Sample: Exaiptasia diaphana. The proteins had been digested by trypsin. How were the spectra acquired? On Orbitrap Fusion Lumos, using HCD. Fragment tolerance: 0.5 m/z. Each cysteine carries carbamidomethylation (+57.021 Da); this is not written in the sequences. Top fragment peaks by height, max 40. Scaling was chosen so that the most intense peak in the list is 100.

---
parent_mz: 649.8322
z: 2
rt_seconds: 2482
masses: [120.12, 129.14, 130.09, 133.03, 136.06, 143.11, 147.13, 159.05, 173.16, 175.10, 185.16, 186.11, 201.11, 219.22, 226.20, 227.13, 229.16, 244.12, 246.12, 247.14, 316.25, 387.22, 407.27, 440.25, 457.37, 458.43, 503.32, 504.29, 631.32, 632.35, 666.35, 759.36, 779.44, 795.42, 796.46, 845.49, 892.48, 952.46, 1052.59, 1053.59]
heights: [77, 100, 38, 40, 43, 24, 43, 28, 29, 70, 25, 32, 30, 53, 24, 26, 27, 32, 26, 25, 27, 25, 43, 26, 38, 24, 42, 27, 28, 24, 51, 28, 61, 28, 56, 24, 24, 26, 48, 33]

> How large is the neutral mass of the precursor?
1297.650 Da, obtained as 2 × (m/z − 1.00728).

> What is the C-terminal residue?
Residue: lysine (K).

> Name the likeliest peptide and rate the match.
#1 FVCILYGGQNK [0.99]

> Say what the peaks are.
147.13 y1+, 503.32 y5+, 666.35 y6+, 779.44 y7+, 1052.59 y9+, 407.27 b3+, 796.46 b6+, 129.14 y1-H2O+, 229.16 b2-H2O+, 219.22 a2+, 892.48 y8+ or b8-H2O+, 136.06 imm. Y, 1053.59 y9+ iso1

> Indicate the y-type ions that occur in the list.
y1, y5, y6, y7 and y9.